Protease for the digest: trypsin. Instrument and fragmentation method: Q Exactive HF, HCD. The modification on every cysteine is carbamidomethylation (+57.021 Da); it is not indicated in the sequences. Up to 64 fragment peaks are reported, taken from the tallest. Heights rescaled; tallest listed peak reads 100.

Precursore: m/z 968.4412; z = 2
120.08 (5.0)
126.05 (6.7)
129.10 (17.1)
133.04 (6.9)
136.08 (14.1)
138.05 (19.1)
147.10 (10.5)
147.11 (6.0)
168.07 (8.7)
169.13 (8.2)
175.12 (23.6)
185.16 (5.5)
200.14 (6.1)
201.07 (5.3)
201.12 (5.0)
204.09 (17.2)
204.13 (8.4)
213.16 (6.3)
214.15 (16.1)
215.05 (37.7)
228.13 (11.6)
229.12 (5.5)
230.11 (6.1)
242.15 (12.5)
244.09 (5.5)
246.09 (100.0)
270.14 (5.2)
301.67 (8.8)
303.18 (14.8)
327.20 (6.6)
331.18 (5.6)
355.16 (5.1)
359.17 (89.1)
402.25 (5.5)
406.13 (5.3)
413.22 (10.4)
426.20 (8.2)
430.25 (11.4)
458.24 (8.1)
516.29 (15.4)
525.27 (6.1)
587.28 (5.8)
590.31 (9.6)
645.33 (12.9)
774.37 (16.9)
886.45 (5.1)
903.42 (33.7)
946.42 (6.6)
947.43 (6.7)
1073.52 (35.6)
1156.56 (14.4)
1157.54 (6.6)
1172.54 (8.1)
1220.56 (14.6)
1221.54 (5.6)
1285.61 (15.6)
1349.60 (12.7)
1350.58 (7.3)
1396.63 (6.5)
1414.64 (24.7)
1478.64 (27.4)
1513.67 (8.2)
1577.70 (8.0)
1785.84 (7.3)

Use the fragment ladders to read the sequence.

Given a precursor m/z of 968.4412 and a charge of 2+, the neutral mass equals 1934.868 Da.

y ladder as read from the C-terminus, with water plus a proton (19.018) as the base:
y1 175.12: +156.10 = R
y2 303.18: +128.06 = Q
y3 402.25: +99.07 = V
y4 516.29: +114.04 = N
y5 645.33: +129.04 = E
y6 774.37: +129.04 = E
y7 903.42: +129.05 = E
y9 1073.52: +170.10 = maybe A + V, or G + L/I; order not shown
y10 1220.56: +147.04 = M(+15.99)
y11 1349.60: +129.04 = E
y12 1478.64: +129.04 = E
y13 1577.70: +99.06 = V
MH+ minus the last y ion: 358.18 = a gap that this step does not resolve

b-ion ladder, read starting at the N-terminus, from a single proton (1.007):
b2 246.09: +245.08 = maybe M + N; order not shown
b3 359.17: +113.08 = L/I
b4 458.24: +99.07 = V
b5 587.28: +129.04 = E

These singly charged ions give only part of the sequence: [245.08 Da]LVEEM[Oxidation][170.10 Da]EEENVQR. Any L could be I.

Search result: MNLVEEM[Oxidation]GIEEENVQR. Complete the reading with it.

Gap 245.08 -> MN (245.083)
Gap 170.10 -> GI (170.106)
Its calculated mass is 1934.871 Da, and the precursor gives 1934.868.

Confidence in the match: 99%
Ions assigned:
175.12 y1
185.16 internal LV-28
200.14 internal NL-28
201.12 internal VE-28
213.16 internal LV
228.13 internal NL
229.12 internal VE
244.09 internal EN
246.09 b2
303.18 y2
327.20 internal NLV
331.18 a3
359.17 b3
402.25 y3
406.13 internal EEM[Oxidation]
430.25 a4
458.24 b4
516.29 y4
587.28 b5
645.33 y5
774.37 y6
903.42 y7
1073.52 y9
1156.56 y10-64
1220.56 y10
1285.61 y11-64
1349.60 y11
1414.64 y12-64
1478.64 y12
1577.70 y13